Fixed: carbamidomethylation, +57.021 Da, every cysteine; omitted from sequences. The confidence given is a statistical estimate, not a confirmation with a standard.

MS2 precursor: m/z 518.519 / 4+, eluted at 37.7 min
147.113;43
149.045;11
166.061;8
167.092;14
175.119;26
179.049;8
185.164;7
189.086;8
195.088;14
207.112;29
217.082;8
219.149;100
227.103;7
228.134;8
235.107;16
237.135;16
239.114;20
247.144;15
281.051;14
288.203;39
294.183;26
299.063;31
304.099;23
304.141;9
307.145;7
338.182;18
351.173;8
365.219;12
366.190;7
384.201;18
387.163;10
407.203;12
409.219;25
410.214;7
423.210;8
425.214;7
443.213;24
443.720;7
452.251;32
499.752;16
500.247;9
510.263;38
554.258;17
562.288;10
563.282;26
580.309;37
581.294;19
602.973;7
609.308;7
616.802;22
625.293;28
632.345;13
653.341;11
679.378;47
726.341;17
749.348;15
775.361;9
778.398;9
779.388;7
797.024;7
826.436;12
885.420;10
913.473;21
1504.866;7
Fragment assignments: y1 147.11, y2 294.18, y3 365.22, y4 452.25, y5 580.31, y6 679.38, y7 826.44, y8 913.47, b2 247.14, b3 384.20, b3-18 366.19, b6-18 653.34, a2 219.15, internal VHTS 425.21
Proposed peptides: {"FVHTSVHGVGHSFVQSAFK": "99%"}
PTMs: none | Molecular formula: C96H139N27O25 | Calculated monoisotopic mass: 2070.0435 Da | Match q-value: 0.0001 | Source protein: PGM2 protein (PGM2, A6QQ11) | Species: Bos taurus | Residues whose order the peaks leave open: F1-V2, T4-H11
Likely interfering peptide: RHEMPPHIYAITDTAYR, charge 4, m/z 518.51; its peaks: y1 175.12, y2 338.18, y3 409.22, b3 423.21, y4 510.26, y5 625.29, y6 726.34, b7 885.42

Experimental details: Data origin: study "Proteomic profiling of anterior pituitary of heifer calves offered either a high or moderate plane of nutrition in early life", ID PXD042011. Sampled organism(s): Bos taurus. Frozen pituitary tissue was bead-homogenised and the protein extracted, then digested with the PreOmics iST kit. Label-free LC-MS/MS used an M-Class UPLC coupled to a Q Exactive HF-X in random order. Proteins were quantified with MaxQuant. Sample details: material: anterior pituitary; time: 21 weeks of age. Protein digestion was performed with trypsin. Acquired with HCD fragmentation.